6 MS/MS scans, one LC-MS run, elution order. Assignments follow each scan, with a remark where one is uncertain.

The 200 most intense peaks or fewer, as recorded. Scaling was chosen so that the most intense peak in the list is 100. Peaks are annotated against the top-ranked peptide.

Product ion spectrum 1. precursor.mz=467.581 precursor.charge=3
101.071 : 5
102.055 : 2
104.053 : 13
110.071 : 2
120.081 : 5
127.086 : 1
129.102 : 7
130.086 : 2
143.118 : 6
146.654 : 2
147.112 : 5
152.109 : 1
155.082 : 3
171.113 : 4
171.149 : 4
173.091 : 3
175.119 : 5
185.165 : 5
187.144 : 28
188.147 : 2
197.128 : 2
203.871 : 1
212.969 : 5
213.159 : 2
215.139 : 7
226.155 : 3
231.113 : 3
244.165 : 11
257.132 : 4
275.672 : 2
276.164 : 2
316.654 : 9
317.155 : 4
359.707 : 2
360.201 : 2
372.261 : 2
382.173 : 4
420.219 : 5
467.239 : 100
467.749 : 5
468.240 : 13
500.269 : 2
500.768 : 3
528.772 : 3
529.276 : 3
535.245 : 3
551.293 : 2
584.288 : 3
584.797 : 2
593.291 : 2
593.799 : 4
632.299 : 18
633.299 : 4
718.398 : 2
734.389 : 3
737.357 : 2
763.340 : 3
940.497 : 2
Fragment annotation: 147.112: y_1, 244.165: y_2, 372.261: y_3, 500.269: y_8 2+, 528.772: y_9 2+, 593.291: y_10 2+, 215.139: b_2, 129.102: y_1-H2O, 130.086: y_1-NH3, 226.155: y_2-H2O, 584.288: y_10-H2O 2+, 197.128: b_2-H2O, 187.144: a_2, 102.055: Imm-E, 188.147: a_2 isotope, 500.768: y_8 2+ isotope, 529.276: y_9 2+ isotope
Best match: TLEGPENC(pam)LKPK via the M+1 peak
Estimated probability: 0.99
Could also be: nothing close
Intensity explained: 24% | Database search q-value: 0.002 | Protein match: Lipopolysaccharide-responsive and beige-like anchor protein (LRBA, A0A3Q1MGD3) | Organism: Bos taurus

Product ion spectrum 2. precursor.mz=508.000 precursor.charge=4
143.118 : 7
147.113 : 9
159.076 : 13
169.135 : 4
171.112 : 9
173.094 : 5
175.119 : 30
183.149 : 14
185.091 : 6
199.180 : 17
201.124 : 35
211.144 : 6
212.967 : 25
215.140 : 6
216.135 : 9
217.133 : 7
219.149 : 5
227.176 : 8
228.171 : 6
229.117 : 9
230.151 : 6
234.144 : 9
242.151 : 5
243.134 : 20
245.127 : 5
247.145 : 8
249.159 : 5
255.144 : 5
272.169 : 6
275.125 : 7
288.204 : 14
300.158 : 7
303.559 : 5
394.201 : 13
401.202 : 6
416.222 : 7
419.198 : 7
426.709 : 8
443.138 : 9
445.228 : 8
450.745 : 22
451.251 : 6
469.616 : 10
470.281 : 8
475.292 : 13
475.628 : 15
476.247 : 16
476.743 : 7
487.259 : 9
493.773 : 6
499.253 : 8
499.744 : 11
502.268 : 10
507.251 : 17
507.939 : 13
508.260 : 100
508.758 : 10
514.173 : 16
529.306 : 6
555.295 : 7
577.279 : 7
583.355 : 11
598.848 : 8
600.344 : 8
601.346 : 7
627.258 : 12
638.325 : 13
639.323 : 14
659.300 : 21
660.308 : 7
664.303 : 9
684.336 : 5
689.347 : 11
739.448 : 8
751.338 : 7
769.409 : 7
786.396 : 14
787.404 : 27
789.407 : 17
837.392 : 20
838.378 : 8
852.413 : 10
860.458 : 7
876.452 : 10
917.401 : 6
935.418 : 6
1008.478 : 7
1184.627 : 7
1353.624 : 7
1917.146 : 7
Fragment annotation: 175.119: y_1, 288.204: y_2, 577.279: y_4, 664.303: y_5, 751.338: y_6, 838.378: y_7, 935.418: y_8, 275.125: b_2, 445.228: b_4, 689.347: b_6, 852.413: b_7, 426.709: b_7 2+, 476.247: b_8 2+, 639.323: b_12 2+, 917.401: y_8-H2O
Best match: HHGIPFYVAAPSSSC(pam)DLR via the M+1 peak
Estimated probability: 0.99
Could also be: nothing close
Intensity explained: 16% | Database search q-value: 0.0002 | Protein match: Methylthioribose-1-phosphate isomerase (MRI1, Q2NL31) | Organism: Bos taurus

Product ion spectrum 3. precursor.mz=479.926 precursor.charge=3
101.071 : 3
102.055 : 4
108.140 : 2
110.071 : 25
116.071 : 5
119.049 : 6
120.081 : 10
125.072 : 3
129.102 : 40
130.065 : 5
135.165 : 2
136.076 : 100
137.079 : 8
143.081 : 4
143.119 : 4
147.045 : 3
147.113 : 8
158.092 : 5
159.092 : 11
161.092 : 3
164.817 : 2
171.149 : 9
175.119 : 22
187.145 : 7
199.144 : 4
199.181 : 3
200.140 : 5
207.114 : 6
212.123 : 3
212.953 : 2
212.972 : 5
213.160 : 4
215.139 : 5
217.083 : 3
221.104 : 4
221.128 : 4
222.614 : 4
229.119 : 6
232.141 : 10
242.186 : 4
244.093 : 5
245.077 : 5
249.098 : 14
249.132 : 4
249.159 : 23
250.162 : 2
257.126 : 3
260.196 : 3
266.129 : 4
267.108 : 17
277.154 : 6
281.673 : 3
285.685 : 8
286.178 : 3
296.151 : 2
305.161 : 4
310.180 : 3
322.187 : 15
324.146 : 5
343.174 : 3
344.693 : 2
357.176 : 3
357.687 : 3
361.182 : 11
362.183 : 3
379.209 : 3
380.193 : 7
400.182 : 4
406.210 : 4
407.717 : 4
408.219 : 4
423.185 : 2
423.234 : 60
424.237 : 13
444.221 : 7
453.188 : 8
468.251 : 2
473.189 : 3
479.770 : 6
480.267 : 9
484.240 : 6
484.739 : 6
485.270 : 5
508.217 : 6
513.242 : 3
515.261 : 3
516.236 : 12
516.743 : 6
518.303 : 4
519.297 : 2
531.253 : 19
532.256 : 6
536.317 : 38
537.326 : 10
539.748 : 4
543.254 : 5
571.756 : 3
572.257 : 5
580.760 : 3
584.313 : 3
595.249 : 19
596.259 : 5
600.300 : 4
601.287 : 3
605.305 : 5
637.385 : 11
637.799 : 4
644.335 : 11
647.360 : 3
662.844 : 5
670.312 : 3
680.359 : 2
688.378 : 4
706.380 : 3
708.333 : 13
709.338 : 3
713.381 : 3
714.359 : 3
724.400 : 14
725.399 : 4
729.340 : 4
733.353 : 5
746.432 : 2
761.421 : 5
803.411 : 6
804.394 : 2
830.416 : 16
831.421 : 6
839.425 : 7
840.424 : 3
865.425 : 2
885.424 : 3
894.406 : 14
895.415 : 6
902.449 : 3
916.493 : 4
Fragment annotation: 175.119: y_1, 322.187: y_2, 423.234: y_3, 212.123: y_3 2+, 536.317: y_4, 724.400: y_6, 839.425: y_7, 662.844: y_11 2+, 242.186: b_2, 714.359: b_6, 357.687: b_6 2+, 902.449: b_8, 158.092: y_1-NH3, 305.161: y_2-NH3, 406.210: y_3-NH3, 518.303: y_4-H2O, 519.297: y_4-NH3, 310.180: y_5-H2O 2+, 706.380: y_6-H2O, 468.251: b_4-H2O, 885.424: b_8-NH3, 473.189: internal-N(deam)EID, 102.055: Imm-E, 120.081: Imm-F, 424.237: y_3 isotope, 537.326: y_4 isotope, 725.399: y_6 isotope, 840.424: y_7 isotope
Best match: IKN(deam)EIDSTLTFR
Estimated probability: 0.80
Could also be: nothing close

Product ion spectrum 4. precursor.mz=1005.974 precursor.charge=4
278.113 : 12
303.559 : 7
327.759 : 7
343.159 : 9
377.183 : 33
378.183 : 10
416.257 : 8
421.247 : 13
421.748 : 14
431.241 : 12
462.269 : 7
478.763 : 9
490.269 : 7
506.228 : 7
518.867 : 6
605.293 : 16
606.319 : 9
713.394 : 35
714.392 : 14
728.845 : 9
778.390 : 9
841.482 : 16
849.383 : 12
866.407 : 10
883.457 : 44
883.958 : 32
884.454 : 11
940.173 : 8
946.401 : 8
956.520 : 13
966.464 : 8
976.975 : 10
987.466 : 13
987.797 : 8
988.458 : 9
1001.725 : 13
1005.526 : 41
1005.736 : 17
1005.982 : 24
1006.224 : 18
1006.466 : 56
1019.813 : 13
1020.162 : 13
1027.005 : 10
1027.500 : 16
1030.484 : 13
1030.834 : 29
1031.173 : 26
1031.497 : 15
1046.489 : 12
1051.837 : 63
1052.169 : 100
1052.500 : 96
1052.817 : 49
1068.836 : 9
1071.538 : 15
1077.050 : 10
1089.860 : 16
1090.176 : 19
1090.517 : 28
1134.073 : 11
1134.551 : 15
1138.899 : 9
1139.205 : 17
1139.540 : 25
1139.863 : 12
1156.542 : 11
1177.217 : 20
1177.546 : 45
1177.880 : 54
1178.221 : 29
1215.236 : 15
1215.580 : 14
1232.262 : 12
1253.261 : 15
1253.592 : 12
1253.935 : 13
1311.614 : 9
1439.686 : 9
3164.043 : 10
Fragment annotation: 416.257: y_4, 713.394: y_7, 841.482: y_8, 421.247: y_8 2+, 956.520: y_9, 478.763: y_9 2+, 1071.538: y_10, 728.845: y_13 2+, 778.390: y_14 2+, 883.457: y_16 2+, 1027.005: y_19 2+, 1134.073: y_21 2+, 1051.837: y_29 3+, 1089.860: y_30 3+, 1177.217: y_32 3+, 377.183: b_3, 490.269: b_4, 605.293: b_5, 866.407: b_7, 1311.614: y_12-NH3, 1439.686: y_13-NH3, 849.383: b_7-NH3, 462.269: a_4, 278.113: internal-YN, 343.159: internal-NLD, 431.241: internal-PPHV, 506.228: internal-YNLD, 378.183: b_3 isotope, 421.748: y_8 2+ isotope, 714.392: y_7 isotope, 883.958: y_16 2+ isotope, 884.454: y_16 2+ 2nd isotope, 1027.500: y_19 2+ isotope, 1052.169: y_29 3+ isotope, 1052.500: y_29 3+ 2nd isotope, 1177.546: y_32 3+ isotope, 1177.880: y_32 3+ 2nd isotope, 1178.221: y_32 3+ 3rd isotope
Best match: VYNLDFNPPHVHGM(ox)DDVTGEPLVQQEDDKPEAVAAR via the M+2 peak
Estimated probability: 0.70
Could also be: VYNLDFN(deam)PPHVHGM(ox)DDVTGEPLVQQEDDKPEAVAAR via the M+1 peak 0.10
Either deamidation, or the instrument picked a heavier isotope.

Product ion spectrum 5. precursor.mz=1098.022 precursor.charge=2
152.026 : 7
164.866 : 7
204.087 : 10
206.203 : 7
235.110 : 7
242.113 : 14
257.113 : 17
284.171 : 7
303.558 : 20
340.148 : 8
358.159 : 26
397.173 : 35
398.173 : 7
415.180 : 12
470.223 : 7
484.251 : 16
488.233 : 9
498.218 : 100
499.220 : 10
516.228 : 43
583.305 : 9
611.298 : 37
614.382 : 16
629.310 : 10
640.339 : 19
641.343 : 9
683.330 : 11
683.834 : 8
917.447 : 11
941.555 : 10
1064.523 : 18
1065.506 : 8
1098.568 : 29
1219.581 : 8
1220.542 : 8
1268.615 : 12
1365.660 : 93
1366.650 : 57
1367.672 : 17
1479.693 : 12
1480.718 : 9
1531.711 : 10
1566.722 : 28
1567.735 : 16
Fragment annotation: 284.171: y_2, 484.251: y_4, 640.339: y_6, 917.447: y_8, 1064.523: y_9, 1268.615: y_11, 1365.660: y_12, 683.330: y_12 2+, 1479.693: y_13, 1566.722: y_14, 257.113: b_2, 358.159: b_3, 415.180: b_4, 516.228: b_5, 629.310: b_6, 340.148: b_3-H2O, 397.173: b_4-H2O, 498.218: b_5-H2O, 611.298: b_6-H2O, 488.233: a_5, 398.173: b_4-H2O isotope, 499.220: b_5-H2O isotope, 641.343: y_6 isotope, 683.834: y_12 2+ isotope, 1567.735: y_14 isotope
Best match: (fo)-DITGTLSNPGFFNYGVEAHK
Estimated probability: 0.90
Could also be: nothing close
Intensity explained: 69% | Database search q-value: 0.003 | Protein match: Ribosyldihydronicotinamide dehydrogenase [quinone] (NQO2, Q3SZT2) | Organism: Bos taurus

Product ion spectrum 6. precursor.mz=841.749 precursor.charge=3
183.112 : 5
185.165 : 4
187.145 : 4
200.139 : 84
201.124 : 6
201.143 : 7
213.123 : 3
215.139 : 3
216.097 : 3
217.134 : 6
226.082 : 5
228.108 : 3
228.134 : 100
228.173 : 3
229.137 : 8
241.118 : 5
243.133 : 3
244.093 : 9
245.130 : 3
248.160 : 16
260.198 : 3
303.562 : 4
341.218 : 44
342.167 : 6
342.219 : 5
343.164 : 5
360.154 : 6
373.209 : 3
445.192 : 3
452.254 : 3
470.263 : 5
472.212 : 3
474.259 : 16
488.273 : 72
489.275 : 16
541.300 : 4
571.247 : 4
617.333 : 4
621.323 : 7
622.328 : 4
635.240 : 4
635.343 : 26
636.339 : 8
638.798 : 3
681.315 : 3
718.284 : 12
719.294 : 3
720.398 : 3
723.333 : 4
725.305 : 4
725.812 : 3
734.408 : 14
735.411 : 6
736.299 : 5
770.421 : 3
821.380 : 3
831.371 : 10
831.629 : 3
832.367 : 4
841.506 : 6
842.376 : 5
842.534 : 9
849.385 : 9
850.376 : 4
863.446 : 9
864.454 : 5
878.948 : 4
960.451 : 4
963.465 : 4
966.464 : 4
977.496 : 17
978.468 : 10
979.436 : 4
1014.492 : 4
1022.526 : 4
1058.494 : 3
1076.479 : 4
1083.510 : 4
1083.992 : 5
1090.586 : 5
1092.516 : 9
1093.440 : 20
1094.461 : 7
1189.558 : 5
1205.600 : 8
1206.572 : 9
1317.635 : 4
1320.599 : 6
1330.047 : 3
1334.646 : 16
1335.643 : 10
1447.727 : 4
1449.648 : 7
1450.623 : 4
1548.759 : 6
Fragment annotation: 248.160: y_2, 488.273: y_4, 635.343: y_5, 734.408: y_6, 863.446: y_7, 977.496: y_8, 1090.586: y_9, 1205.600: y_10, 1334.646: y_11, 1447.727: y_12, 1548.759: y_13, 228.134: b_2, 341.218: b_3, 373.209: y_3-H2O, 470.263: y_4-H2O, 617.333: y_5-H2O, 960.451: y_8-NH3, 1317.635: y_11-NH3, 1083.510: y_18-NH3 2+, 1058.494: b_9-H2O, 200.139: a_2, 187.145: internal-TI-CO, 213.123: internal-PE(me)-CO, 215.139: internal-TI, 216.097: internal-DQ-CO, 217.134: internal-PF-CO, 241.118: internal-PE(me), 243.133: internal-IE, 244.093: internal-DQ, 245.130: internal-PF, 342.167: internal-PE(me)T, 360.154: internal-PFD, 736.299: internal-PFDQM(ox)T, 201.143: a_2 isotope, 229.137: b_2 isotope, 342.219: b_3 isotope, 489.275: y_4 isotope, 735.411: y_6 isotope, 864.454: y_7 isotope, 1335.643: y_11 isotope
Best match: NIIPFDQM(ox)TIEDLNEVFPE(me)TK
Estimated probability: 0.85
Could also be: nothing close
Intensity explained: 65% | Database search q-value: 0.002 | Protein match: ATP synthase peripheral stalk subunit d, mitochondrial (ATP5PD, P13620) | Organism: Bos taurus

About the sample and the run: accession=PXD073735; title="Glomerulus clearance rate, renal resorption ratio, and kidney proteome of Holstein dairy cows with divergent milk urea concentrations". The sample was sourced from Bos taurus. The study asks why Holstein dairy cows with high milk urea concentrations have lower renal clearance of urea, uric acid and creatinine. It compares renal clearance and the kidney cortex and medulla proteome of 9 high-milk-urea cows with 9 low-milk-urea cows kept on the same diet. Kidney cortex and medulla powder was lysed, separated by SDS-PAGE, and each lane cut into 10 slices for in-gel trypsin digestion. Peptides were run on EASY-nLC 1200 C18 nanoLC with a Q Exactive HF Orbitrap; slice data merged per animal. Conditions of this sample: strain: German Holstein; material: kidney cortex and medulla; medium: total mixed ration, 15% crude protein. The proteins had been digested by trypsin. The mass spectrometer was Q Exactive HF.